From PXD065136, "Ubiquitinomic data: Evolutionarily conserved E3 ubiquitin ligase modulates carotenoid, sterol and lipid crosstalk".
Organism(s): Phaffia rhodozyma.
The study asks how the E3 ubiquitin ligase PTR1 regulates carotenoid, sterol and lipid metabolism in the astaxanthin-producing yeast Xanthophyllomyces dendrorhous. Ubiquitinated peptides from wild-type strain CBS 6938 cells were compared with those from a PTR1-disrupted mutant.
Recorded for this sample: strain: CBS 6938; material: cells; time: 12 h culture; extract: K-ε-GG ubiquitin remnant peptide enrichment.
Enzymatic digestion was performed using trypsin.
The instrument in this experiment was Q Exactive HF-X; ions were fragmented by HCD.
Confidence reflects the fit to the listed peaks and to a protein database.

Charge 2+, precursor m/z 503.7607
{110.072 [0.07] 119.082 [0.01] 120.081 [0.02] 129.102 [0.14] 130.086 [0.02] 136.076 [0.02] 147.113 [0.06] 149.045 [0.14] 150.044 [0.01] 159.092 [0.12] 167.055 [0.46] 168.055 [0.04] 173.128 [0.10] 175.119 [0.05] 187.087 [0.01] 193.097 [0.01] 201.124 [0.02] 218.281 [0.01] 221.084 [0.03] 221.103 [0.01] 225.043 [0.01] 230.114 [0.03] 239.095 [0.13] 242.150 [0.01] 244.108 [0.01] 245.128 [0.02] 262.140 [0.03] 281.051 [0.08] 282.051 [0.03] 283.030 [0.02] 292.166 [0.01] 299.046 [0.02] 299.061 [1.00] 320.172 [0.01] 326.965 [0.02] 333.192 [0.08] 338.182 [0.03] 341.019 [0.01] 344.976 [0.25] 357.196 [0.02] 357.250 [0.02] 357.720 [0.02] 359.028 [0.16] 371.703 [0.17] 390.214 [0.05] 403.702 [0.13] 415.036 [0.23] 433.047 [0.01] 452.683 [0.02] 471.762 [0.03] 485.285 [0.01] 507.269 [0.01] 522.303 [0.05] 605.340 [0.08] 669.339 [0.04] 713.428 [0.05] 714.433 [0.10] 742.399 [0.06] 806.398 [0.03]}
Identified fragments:
110.072: H immonium
120.081: F immonium
173.128: a_2
175.119: y_1
201.124: b_2
320.172: b_3-H2O
338.182: b_3
371.703: y_6-CH4SO++
403.702: y_6++
471.762: precursor-CH4SO++
522.303: y_4
605.340: y_5-CH4SO
669.339: y_5
742.399: y_6-CH4SO
806.398: y_6
Possible peptides:
1. TVHM(ox)SLFR (90%)
Theoretical neutral mass: 1005.5066 Da; Mass error: +0.3 ppm; Intensity explained: 20%; Backbone bonds with an ion: 4 of 7; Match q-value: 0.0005; Source protein: Molecular chaperones GRP170/SIL1, HSP70 superfamily (A0A0F7SXJ8); Location: 460-467; Measured neutral mass: 1005.507 Da; Order not shown by the fragments: T1-V2, S5-F7